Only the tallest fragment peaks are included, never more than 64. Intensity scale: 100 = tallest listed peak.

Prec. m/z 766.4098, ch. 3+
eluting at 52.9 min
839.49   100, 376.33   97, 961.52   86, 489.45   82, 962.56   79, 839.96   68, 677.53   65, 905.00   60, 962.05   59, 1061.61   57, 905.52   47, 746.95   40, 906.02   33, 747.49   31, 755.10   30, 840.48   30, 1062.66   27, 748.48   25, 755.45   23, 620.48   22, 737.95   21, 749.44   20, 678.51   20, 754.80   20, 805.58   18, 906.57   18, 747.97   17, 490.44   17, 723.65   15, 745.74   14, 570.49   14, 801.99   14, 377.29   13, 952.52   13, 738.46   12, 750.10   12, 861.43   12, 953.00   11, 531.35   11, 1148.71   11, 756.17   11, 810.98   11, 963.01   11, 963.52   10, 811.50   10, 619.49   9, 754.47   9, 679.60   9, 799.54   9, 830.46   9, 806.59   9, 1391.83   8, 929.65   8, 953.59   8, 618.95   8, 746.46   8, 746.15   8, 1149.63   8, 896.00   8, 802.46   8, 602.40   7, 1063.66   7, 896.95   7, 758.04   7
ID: (tmt)-NLINDYVSN(deam)QTQGMIK(tmt)
How sure: 0.70
Close rivals: (tmt)-NLINDYVSNQ(deam)TQGMIK(tmt) [0.25]
Localization is not certain.
Matched peaks (best match):
376.33 → y1
377.29 → y1 M+1
489.45 → y2
490.44 → y2 M+1
570.49 → b3
602.40 → y3-H2O
618.95 → y9^2
620.48 → y3
677.53 → y4
678.51 → y4 M+1
737.95 → b11-H2O^2
746.95 → b11^2
750.10 → y11^2
799.54 → b5
801.99 → b12-H2O^2
805.58 → y5
806.59 → y5 M+1
810.98 → b12^2
830.46 → b13-H2O^2
839.49 → b13^2
896.00 → b14-H2O^2
905.00 → b14^2
906.57 → y6
952.52 → b15-H2O^2
961.52 → b15^2
1061.61 → b7
1062.66 → b7 M+1
1148.71 → b8
1391.83 → b10

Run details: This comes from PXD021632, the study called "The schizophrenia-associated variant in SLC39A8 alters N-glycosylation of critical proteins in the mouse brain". Sample details: organism: Mus musculus; material: cerebral cortex; time: adult; extract: N-glycopeptides (HILIC and multi-lectin enrichment, PNGase F deglycosylated); fraction: 11. The protease used was trypsin. Instrument = Orbitrap Fusion Lumos; fragmentation = CID. The fragment scans are low resolution (about ±0.5 m/z).